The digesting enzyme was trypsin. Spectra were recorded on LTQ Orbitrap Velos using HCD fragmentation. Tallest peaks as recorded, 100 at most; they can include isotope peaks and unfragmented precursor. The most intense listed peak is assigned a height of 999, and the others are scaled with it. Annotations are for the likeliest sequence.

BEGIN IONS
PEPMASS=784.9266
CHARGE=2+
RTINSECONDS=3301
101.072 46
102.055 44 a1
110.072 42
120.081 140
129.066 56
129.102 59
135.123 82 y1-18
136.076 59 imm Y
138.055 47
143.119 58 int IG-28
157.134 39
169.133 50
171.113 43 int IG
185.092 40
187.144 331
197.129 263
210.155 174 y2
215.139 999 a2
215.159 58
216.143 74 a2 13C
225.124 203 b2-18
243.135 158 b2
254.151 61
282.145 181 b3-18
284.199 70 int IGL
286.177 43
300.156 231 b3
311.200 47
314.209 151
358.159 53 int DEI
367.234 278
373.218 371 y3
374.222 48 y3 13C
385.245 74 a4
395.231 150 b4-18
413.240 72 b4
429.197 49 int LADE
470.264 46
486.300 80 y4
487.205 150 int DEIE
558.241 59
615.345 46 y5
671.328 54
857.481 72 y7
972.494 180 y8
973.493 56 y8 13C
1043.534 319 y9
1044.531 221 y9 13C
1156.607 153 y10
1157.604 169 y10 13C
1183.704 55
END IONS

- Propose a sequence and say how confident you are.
  #1 EIGLLADEIEIYGK(+6) (confidence 99%)